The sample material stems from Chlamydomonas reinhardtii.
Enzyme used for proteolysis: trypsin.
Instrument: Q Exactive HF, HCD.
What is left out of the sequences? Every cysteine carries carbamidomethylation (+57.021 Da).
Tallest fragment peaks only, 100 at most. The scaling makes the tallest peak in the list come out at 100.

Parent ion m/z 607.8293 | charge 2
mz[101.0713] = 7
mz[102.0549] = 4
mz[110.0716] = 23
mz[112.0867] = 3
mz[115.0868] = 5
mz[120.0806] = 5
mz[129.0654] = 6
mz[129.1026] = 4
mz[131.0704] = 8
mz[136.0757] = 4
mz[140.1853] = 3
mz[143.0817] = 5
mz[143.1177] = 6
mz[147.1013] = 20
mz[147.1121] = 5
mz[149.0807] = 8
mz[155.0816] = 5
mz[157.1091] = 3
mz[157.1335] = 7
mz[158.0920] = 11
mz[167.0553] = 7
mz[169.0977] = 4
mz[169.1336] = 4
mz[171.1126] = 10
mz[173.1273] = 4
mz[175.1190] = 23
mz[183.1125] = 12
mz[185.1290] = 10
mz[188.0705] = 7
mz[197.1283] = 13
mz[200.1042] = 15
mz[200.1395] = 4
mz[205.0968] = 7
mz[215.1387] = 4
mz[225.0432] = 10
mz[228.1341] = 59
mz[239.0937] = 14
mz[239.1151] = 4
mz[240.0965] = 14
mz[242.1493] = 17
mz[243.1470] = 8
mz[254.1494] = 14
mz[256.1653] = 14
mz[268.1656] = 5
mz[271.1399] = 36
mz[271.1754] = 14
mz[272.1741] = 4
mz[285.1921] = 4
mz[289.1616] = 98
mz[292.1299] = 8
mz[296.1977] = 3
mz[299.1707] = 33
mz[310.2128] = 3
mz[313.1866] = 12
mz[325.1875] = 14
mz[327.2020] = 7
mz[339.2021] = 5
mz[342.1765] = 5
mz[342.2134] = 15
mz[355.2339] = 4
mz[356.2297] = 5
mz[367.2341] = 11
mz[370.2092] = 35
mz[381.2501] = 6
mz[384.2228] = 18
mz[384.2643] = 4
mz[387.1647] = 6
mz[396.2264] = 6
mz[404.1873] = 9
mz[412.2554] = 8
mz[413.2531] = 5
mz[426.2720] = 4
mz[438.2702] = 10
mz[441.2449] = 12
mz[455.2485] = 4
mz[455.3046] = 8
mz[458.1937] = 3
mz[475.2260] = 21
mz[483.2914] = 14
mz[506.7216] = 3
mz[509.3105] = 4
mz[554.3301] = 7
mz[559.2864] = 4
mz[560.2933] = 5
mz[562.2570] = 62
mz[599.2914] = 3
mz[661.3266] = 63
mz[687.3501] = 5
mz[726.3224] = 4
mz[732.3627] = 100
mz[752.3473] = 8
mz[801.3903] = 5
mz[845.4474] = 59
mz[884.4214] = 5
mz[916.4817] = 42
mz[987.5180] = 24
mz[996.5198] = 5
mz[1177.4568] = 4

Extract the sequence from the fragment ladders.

Since the precursor at m/z 607.8293 has charge 2+, its neutral mass is 1213.644 Da.

Reading from the C-terminal end, the y series starts at water plus a proton (19.018):
y1 175.1190: +156.1012 = R
y 289.1616: +114.0426 = possibly N, or G + G
y 404.1873: +115.0257 = D
y 475.2260: +71.0387 = A
y 562.2570: +87.0310 = S
y 661.3266: +99.0696 = V
y 732.3627: +71.0361 = A
y 845.4474: +113.0847 = L/I
y 916.4817: +71.0343 = A
y 987.5180: +71.0363 = A
From: last y ion; to: whole peptide (MH+); difference: 227.13 = maybe A + R, or L/I + N, or Q + V; order not shown

b-ion ladder, read starting at the N-terminus, from a single proton (1.007):
b 129.0654: +128.0581 = maybe Q, or A + G; order not shown
b 228.1341: +99.0687 = V
b 299.1707: +71.0366 = A
b 370.2092: +71.0385 = A
b 483.2914: +113.0822 = L/I
b 554.3301: +71.0387 = A

Reading, N- to C-terminus: [128.0581]VAALAVSAD[114.0426]R (unresolved stretches are given as masses). L stands for leucine or isoleucine, which have the same mass.

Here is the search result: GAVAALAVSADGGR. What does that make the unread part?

128.0581 Da is GA, whose residues add up to 128.059.
114.0426 Da is GG, whose residues add up to 114.043.
Peptide mass: 1213.641 Da (calculated).

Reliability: 99%
What each peak is: [(732.3627, "y8+"), (289.1616, "y3+"), (661.3266, "y7+"), (562.2570, "y6+"), (228.1341, "b3+"), (845.4474, "y9+"), (916.4817, "y10+"), (370.2092, "b5+"), (299.1707, "b4+"), (987.5180, "y11+"), (175.1190, "y1+"), (475.2260, "y5+"), (242.1493, "int(AVA)"), (342.2134, "a5+"), (256.1653, "int(AAL)"), (483.2914, "b6+"), (271.1754, "a4+"), (313.1866, "int(AVAA)"), (158.0920, "y1-NH3+"), (171.1126, "int(AV)"), (185.1290, "int(AL)"), (404.1873, "y4+"), (101.0713, "a2+"), (157.1335, "int(AL-CO)"), (554.3301, "b7+"), (327.2020, "int(AALA)"), (129.0654, "b2+"), (387.1647, "y4-NH3+"), (143.1177, "int(AV-CO)"), (143.0817, "int(AA)"), (115.0868, "int(AA-CO)"), (200.1395, "a3+"), (355.2339, "int(VAAL)"), (112.0867, "immonium R-NH3"), (458.1937, "y5-NH3+"), (157.1091, "y1-H2O+")]